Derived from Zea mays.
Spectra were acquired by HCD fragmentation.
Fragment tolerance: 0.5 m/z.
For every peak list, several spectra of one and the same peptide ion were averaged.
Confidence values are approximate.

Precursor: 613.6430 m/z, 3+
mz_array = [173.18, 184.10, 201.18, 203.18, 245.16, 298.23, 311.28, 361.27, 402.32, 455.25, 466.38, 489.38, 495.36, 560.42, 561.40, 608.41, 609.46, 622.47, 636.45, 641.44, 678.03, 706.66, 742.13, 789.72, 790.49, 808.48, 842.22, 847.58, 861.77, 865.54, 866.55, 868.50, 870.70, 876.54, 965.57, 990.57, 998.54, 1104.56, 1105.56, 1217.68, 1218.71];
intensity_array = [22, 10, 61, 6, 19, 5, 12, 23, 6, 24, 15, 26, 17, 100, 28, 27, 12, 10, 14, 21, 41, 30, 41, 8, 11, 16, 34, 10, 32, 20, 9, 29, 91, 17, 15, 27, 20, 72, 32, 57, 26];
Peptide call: VGSLAGHLNDLSDAQWR, probability 0.99
Matched intensity: 61%
Residues the ladder does not order: S3-L4, D10-D13, W16-R17
Identified fragments:
| m/z | ion |
|---|---|
| 361.27 | y2 |
| 489.38 | y3 |
| 245.16 | y3^2+ |
| 560.42 | y4 |
| 990.57 | y8 |
| 1104.56 | y9 |
| 1217.68 | y10 |
| 678.03 | y11^2+ |
| 706.66 | y12^2+ |
| 742.13 | y13^2+ |
| 842.22 | y15^2+ |
| 870.70 | y16^2+ |
| 622.47 | b7 |
| 789.72 | y14-18^2+ |
| 561.40 | y4 isotope |
| 1105.56 | y9 isotope |
| 1218.71 | y10 isotope |